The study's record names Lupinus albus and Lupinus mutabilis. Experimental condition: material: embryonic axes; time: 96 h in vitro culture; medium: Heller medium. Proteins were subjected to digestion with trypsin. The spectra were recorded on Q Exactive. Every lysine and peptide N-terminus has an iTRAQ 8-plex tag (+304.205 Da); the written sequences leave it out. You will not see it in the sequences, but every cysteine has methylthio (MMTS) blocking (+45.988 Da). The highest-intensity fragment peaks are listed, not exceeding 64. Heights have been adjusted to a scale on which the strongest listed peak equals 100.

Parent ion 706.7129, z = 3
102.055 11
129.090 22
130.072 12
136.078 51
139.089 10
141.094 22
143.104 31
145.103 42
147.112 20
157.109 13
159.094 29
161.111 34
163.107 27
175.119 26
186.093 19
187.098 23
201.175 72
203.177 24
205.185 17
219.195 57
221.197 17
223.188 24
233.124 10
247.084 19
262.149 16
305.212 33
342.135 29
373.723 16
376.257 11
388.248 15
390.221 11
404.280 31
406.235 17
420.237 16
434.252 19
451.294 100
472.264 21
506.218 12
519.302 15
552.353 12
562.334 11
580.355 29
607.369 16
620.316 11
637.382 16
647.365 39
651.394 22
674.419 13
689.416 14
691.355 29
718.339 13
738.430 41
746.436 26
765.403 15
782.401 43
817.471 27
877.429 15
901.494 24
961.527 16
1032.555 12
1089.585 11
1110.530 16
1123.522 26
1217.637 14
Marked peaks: imm(E) (102.055) | imm(Y) (136.078) | whole tag (305.212) | b1 (404.280) | y2 (580.355) | b3 (647.365) | y3 (651.394) | y4 (738.430) | b4 (746.436) | b5 (817.471) | y5 (901.494) | b7 (961.527) | b8 (1032.555) | b9 (1089.585) | b10 (1217.637)
First choice: VQDVASGAGQYSAEK
Posterior probability: 0.99
Chemical formula: C77[13C]14H148N24[15N]2O31; Calculated mass: 2117.1214 Da; Precursor mass error: -2.1 ppm; Explained intensity: 26%; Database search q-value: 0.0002; From protein: Uncharacterized protein (LLUT_LOCUS31297, A0AAV1Y8P5); Observed mass: 2117.117 Da; Residues whose order the peaks leave open: Q2-D3, S6-G7, E14-K15